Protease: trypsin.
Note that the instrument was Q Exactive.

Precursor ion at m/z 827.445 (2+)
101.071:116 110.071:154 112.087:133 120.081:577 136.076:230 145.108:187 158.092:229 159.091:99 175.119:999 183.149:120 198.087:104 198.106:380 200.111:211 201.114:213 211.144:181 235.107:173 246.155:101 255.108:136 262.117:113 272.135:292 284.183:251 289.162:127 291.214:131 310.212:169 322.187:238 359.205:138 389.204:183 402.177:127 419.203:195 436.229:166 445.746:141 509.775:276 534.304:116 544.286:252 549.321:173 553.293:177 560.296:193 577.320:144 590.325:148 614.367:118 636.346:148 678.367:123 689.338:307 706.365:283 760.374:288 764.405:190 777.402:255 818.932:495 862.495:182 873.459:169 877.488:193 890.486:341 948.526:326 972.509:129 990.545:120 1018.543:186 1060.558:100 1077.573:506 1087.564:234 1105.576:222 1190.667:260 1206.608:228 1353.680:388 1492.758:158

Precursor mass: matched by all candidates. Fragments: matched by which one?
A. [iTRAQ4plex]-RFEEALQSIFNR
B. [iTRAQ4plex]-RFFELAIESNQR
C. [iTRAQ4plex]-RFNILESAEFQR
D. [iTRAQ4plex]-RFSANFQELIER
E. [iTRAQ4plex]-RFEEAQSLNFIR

The answer is [iTRAQ4plex]-RFEEALQSIFNR, option A. Matching b and y ions: 19 for A, 3 for B, 3 for C, 4 for D and 12 for E.

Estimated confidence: very high
Ion assignments: {"immonium Q": 101.07, "immonium R-NH3": 112.09, "immonium F": 120.08, "intact tag": 145.11, "y1-NH3": 158.09, "y1": 175.12, "internal-FN": 262.12, "y2-NH3": 272.14, "y2": 289.16, "y3-NH3": 419.20, "y3": 436.23, "b6++": 445.75, "b7++": 509.78, "b8-H2O++": 544.29, "b8++": 553.29, "b3-NH3": 560.30, "b3": 577.32, "y5": 636.35, "a4": 678.37, "b4-NH3": 689.34, "b4": 706.37, "b5-NH3": 760.37, "y6": 764.41, "b5": 777.40, "parent-NH3++": 818.93, "a6": 862.50, "b6-NH3": 873.46, "y7": 877.49, "b6": 890.49, "y8": 948.53, "a7": 990.55, "b7": 1018.54, "y9": 1077.57, "b8-H2O": 1087.56, "b8": 1105.58, "y10": 1206.61, "y11": 1353.68}